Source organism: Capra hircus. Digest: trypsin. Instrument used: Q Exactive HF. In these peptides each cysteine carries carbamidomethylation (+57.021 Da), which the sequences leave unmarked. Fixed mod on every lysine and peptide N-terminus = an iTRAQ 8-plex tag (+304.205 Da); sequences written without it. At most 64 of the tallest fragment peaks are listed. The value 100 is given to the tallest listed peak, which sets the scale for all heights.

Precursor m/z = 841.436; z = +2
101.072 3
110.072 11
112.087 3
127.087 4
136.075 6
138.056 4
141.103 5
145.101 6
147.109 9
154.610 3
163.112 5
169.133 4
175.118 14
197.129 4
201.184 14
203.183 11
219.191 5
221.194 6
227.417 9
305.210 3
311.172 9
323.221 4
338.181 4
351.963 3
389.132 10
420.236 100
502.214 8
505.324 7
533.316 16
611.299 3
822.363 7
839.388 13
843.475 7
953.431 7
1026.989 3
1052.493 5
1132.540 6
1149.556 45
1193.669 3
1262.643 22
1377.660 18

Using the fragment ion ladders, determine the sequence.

A neutral mass of 1680.857 Da follows from the precursor at m/z 841.436 with charge 2+.

y ladder from the C-terminus, baseline water + proton = 19.018:
y1 175.118: +156.100 = R
y2 338.181: +163.063 = Y
y4 611.299: +273.118 = a gap consistent with C(+57.02) + L/I, or S + W
y6 839.388: +228.089 = a gap consistent with M + P, or N + N
y7 953.431: +114.043 = N
y8 1052.493: +99.062 = V
y9 1149.556: +97.063 = P
y10 1262.643: +113.087 = L/I
Step from the last y ion to MH+: 419.22 = D with the terminal +304.21

b-ion ladder, read starting at the N-terminus, from a single proton (1.007):
b1 420.236: +419.229 = D with the terminal +304.21
b2 533.316: +113.080 = L/I
b(n) 843.475: +310.159 = an unresolved gap

From these steps alone: DLPVN[gap 228.089][gap 273.118]YR. Mass does not tell L from I, so L stands for either.

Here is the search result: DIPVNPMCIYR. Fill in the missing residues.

Gap 228.089 -> PM (228.093)
Gap 273.118 -> C(cam)I (273.115)
The peptide's calculated mass is 1680.863 Da.

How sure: near certain, 99%
Explained peaks: b1+ = 420.24, y9+ = 1149.56, y10+ = 1262.64, b2+ = 533.32, y1+ = 175.12, y6+ = 839.39, int(PMC) = 389.13, int(PVN) = 311.17, int(PMCI) = 502.21, b5+ = 843.48, y6-NH3+ = 822.36, a2+ = 505.32, y7+ = 953.43, imm. Y = 136.08, y9-NH3+ = 1132.54, y8+ = 1052.49, y2+ = 338.18, int(PV-CO) = 169.13, int(PV) = 197.13, tag ion = 305.21, y4+ = 611.30, imm. R-NH3 = 112.09